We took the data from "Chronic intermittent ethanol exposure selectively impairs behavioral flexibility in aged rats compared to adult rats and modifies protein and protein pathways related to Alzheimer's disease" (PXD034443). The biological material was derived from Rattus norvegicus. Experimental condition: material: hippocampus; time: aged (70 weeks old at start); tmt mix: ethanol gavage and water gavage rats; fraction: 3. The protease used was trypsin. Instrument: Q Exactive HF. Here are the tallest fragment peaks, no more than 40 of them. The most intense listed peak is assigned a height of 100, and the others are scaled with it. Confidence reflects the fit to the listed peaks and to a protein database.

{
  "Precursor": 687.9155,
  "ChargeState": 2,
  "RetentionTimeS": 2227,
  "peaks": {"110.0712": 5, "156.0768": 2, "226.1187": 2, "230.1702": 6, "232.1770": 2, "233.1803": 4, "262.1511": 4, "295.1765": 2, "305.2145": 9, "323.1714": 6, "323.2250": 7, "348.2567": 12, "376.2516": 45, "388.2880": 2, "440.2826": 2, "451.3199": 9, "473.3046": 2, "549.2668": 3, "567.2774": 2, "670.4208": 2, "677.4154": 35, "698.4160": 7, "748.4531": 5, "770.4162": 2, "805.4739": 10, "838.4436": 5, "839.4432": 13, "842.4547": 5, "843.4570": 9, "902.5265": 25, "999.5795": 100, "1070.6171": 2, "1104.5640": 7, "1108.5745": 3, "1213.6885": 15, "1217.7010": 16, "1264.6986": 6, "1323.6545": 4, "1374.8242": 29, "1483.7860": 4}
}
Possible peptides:
  (+304.21)-APPGAPEK(+304.21) [secure]
Elemental formula: C50[13C]14H105N11[15N]4O17; Monoisotopic mass: 1373.8164 Da; Precursor error: +0.0 ppm; Backbone bonds with an ion: 6 of 7; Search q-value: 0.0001
Annotated peaks:
y1 451.3199
y3 677.4154
y4 748.4531
y5 805.4739
y6 902.5265
y7 999.5795
b1 376.2516
b2 473.3046
b5 698.4160
a1 348.2567
a5 670.4208
precursor 1374.8242
int PGA 226.1187
int PPGA 323.1714
int PPGAPE 549.2668
cleaved tag 305.2145